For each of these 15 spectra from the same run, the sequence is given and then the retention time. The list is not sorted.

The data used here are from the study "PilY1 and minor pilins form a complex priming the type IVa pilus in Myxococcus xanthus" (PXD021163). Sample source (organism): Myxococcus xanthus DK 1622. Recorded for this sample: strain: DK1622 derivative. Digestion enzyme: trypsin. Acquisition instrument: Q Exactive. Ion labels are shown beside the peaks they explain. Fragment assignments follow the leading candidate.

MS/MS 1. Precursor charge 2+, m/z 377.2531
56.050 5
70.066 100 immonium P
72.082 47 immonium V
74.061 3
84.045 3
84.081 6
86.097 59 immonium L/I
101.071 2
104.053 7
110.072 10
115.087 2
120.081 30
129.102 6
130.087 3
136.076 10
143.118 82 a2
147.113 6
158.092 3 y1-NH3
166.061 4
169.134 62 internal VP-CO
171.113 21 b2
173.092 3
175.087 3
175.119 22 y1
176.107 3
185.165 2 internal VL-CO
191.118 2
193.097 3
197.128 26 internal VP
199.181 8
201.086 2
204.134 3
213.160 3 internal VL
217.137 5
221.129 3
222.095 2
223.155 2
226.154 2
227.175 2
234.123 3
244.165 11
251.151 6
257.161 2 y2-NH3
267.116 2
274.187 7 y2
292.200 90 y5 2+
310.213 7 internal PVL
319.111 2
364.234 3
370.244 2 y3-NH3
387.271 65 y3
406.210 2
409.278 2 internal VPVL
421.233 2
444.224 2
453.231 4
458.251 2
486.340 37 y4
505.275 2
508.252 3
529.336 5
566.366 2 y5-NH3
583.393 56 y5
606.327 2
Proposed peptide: AVPVLVR (prob. 99%)
Recorded at 37.9 min

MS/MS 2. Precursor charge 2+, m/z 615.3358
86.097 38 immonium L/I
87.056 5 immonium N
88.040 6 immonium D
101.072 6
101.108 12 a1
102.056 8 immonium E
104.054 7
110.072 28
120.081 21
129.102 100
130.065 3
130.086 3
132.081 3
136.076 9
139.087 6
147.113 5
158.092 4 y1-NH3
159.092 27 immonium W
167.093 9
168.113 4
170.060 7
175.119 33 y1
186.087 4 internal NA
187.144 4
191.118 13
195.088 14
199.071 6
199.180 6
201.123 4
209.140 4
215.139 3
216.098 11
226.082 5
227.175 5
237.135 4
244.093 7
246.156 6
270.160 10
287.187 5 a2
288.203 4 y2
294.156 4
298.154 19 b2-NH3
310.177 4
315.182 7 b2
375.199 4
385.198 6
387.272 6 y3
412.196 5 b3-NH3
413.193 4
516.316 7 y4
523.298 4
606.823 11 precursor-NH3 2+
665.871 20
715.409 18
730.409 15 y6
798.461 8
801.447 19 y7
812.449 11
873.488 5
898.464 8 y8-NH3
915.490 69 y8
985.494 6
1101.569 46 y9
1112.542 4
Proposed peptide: KWNADVEVIR (prob. 99%)
Recorded at 40.8 min

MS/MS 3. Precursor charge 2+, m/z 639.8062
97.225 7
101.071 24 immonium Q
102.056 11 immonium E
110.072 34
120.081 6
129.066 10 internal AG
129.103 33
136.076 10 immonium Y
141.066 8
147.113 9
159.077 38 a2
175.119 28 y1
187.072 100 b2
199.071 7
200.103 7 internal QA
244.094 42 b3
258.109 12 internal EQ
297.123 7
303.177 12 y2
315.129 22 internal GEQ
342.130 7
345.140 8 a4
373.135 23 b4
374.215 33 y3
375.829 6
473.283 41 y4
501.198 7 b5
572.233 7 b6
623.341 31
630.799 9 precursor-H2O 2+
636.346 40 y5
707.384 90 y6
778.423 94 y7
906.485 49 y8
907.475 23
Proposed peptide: DAGEQAAYVAQR (prob. 99%)
Recorded at 20.9 min

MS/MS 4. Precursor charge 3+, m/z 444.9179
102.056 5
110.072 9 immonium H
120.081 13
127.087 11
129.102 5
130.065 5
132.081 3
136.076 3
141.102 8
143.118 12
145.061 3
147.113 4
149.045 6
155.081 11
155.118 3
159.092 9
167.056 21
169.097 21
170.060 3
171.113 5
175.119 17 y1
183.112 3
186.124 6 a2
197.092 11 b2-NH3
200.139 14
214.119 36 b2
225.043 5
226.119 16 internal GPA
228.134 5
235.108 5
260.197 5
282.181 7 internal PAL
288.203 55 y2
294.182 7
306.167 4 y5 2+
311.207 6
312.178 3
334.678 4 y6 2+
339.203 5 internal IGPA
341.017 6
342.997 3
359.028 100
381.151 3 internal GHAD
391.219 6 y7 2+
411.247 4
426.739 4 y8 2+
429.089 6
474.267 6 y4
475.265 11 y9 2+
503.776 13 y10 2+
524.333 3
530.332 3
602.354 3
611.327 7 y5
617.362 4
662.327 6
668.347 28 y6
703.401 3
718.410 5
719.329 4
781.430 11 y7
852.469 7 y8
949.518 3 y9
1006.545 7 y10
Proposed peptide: VNIGPALGHADLR (prob. 99%)
Recorded at 45.0 min

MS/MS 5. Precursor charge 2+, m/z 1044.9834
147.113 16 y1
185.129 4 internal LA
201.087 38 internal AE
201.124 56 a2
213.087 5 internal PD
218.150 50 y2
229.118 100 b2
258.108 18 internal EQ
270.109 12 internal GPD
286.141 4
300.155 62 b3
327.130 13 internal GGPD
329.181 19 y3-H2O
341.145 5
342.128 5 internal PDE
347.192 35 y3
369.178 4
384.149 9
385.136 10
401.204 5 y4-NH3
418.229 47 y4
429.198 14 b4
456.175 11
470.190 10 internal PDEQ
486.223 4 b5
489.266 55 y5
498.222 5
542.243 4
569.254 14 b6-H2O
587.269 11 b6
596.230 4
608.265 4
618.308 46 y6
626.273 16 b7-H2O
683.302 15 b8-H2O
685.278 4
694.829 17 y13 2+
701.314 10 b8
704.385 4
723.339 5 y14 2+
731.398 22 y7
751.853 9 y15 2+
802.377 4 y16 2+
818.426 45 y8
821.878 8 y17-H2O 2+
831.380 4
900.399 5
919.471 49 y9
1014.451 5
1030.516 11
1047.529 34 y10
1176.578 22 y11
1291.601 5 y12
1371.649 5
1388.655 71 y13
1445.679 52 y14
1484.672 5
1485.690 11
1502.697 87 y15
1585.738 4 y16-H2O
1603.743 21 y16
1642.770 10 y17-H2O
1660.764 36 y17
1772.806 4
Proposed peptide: DLAEGTGGPDEQTSLEAAEAK (prob. 99%)
Recorded at 41.6 min

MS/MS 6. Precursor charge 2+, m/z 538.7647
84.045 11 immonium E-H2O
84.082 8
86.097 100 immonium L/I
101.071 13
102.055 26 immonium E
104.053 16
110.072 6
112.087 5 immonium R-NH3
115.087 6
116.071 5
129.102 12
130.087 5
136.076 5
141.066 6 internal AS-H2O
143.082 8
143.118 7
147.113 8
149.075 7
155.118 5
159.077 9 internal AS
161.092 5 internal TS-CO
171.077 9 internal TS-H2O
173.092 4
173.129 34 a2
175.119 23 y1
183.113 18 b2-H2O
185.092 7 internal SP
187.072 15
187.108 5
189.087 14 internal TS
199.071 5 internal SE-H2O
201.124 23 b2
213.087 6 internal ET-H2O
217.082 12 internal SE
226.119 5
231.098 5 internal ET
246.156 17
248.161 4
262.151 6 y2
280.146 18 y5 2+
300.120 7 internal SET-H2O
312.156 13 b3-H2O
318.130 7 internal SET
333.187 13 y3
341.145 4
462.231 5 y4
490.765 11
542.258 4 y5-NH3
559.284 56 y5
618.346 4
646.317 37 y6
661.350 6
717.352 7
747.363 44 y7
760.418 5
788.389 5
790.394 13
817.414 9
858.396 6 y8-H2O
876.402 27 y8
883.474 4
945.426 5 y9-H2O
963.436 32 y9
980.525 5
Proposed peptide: LSETSPEASR (prob. 99%)
Recorded at 11.3 min

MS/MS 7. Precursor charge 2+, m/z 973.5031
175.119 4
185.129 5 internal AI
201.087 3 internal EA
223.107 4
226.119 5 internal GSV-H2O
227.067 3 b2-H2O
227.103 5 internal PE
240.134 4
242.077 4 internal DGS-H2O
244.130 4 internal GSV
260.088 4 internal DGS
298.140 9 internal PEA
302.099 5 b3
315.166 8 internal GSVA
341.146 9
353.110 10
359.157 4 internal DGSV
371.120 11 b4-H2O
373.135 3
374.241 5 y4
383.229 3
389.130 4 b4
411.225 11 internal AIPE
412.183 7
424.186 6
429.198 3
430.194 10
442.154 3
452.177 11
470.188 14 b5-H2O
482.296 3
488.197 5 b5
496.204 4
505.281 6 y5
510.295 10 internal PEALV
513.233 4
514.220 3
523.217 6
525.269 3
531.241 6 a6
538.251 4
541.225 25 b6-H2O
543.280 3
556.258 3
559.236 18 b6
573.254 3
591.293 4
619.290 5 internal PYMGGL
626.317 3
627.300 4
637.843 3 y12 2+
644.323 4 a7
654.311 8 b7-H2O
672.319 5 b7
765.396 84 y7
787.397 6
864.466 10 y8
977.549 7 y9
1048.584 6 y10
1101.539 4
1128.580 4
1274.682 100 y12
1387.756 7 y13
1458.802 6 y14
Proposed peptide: EDGSVAIPEALVPYMGGLK (prob. 99%)
Recorded at 98.6 min

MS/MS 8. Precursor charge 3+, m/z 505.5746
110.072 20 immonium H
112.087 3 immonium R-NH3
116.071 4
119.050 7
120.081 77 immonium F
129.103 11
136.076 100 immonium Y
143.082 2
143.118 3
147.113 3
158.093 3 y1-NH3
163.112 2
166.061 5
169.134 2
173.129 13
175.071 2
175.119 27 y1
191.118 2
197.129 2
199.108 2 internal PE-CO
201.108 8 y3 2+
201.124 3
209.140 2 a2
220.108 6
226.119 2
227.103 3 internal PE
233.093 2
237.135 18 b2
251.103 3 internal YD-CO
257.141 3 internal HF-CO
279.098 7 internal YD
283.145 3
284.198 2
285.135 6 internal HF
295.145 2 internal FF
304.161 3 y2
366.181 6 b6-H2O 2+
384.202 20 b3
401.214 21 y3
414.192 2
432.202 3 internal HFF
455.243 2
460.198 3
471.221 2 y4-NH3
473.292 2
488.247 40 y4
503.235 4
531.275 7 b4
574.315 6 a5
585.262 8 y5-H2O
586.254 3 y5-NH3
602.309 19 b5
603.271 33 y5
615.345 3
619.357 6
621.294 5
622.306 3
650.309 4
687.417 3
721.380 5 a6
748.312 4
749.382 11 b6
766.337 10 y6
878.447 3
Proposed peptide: VHFFAFYDSPER (prob. 99%)
Recorded at 64.6 min

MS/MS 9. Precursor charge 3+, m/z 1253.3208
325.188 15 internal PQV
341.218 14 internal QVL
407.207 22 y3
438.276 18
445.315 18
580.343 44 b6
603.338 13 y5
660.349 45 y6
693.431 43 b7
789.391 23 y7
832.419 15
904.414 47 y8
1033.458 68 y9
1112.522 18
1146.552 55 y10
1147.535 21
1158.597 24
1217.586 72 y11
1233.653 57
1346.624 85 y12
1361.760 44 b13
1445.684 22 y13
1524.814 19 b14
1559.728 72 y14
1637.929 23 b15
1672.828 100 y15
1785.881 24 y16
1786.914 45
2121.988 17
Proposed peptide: IAAPQVLKPTDQVYIGDYILNVEALEDEGPVMTR (prob. 99%)
Recorded at 103.8 min

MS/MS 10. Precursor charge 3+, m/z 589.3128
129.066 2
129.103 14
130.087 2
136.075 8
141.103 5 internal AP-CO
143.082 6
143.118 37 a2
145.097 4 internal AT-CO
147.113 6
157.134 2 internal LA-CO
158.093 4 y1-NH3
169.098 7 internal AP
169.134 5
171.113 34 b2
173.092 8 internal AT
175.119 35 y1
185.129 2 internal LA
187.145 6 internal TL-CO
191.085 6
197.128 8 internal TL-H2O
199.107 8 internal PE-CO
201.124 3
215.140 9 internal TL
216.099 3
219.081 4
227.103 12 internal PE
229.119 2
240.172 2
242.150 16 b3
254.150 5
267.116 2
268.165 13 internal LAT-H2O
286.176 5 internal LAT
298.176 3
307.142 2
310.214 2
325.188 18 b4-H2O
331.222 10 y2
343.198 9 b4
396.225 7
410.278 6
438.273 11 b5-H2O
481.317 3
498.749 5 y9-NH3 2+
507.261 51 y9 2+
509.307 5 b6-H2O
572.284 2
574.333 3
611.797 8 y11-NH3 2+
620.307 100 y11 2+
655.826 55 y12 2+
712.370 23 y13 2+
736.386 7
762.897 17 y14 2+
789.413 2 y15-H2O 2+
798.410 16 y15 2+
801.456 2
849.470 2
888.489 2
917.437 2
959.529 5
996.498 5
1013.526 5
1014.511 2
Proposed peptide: GLATLAPEPANAEAERR (prob. 99%)
Recorded at 37.1 min

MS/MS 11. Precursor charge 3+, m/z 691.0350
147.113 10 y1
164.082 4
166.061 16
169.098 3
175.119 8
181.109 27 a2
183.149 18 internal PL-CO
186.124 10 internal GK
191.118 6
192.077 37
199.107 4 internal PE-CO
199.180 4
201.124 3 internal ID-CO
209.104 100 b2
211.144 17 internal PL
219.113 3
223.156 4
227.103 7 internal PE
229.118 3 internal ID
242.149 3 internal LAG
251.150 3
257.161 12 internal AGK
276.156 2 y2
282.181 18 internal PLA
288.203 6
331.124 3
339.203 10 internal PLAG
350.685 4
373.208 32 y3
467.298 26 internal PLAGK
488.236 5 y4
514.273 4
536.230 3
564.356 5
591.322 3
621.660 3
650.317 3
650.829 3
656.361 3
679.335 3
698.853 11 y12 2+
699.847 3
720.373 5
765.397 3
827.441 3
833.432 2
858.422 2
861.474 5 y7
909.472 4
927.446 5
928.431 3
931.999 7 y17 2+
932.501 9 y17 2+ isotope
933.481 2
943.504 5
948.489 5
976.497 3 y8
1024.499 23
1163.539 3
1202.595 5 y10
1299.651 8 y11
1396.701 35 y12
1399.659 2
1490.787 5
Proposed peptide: AHPLAGKPPPEDFLIDPEK (prob. 99%)
Recorded at 54.5 min

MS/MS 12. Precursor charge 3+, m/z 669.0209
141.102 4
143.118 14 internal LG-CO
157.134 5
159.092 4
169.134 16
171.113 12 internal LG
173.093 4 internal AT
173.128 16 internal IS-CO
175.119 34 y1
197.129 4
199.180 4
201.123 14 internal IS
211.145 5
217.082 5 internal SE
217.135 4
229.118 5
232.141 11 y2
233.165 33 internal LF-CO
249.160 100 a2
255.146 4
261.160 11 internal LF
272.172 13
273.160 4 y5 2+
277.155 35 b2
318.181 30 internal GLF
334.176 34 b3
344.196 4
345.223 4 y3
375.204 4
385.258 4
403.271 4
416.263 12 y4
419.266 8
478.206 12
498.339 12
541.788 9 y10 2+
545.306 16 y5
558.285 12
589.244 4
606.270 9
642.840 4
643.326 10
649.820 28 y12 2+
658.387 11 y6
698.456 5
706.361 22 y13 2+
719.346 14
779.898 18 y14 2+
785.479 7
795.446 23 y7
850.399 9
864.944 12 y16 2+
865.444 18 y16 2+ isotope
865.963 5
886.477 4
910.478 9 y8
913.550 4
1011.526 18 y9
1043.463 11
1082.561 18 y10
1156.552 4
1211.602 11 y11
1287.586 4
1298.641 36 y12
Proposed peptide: YLGLFISEATDHLEALGR (prob. 99%)
Recorded at 101.1 min

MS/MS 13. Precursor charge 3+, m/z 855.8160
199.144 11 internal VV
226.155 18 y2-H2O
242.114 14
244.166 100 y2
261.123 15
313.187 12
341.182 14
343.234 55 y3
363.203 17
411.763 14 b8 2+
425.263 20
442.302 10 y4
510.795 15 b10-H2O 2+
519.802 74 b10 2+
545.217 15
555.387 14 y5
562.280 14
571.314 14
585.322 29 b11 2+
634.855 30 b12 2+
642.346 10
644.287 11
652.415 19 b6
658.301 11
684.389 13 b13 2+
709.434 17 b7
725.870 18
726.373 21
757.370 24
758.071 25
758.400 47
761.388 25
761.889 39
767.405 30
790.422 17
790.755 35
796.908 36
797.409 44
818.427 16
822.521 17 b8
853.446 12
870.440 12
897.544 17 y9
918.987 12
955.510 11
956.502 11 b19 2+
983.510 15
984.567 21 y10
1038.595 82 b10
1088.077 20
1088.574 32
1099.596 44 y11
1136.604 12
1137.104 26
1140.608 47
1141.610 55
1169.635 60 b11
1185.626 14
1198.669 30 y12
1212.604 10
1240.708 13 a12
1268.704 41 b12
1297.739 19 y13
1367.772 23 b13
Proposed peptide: RPLSVVGLTDMVVVDSGDAVLVVPK (prob. 99%)
Recorded at 106.7 min

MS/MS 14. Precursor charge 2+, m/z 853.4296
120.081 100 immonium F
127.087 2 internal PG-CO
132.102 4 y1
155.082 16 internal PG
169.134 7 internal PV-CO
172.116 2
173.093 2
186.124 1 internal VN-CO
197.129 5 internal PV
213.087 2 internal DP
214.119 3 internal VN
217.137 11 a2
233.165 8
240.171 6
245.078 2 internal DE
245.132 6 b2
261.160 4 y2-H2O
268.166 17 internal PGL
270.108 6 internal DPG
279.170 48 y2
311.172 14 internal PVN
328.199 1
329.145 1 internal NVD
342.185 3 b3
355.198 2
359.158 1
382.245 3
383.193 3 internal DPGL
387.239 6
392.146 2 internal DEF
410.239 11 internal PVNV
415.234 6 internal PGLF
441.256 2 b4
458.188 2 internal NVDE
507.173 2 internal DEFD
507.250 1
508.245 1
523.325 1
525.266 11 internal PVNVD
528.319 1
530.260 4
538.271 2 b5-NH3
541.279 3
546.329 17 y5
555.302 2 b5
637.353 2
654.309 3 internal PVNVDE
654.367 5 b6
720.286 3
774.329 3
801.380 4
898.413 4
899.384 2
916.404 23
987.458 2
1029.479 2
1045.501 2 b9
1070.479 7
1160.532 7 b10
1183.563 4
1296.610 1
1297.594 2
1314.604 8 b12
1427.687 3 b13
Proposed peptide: MLPVNVDEFDPGLFL (prob. 99%)
Recorded at 119.6 min

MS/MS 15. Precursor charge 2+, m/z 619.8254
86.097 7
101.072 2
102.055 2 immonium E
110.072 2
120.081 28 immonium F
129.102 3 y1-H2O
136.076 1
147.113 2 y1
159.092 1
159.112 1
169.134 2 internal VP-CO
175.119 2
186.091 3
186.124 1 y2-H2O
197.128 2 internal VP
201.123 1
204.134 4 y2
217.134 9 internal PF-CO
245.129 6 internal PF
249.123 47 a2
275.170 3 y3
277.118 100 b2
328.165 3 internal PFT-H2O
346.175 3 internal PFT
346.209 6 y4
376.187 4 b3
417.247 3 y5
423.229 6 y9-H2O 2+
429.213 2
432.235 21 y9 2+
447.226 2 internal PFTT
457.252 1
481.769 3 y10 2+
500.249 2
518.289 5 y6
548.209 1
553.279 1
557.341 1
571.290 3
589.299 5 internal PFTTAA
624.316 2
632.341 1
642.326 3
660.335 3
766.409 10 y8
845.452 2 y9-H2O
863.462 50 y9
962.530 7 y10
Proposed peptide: FEVPFTTAAAGK (prob. 99%)
Recorded at 63.2 min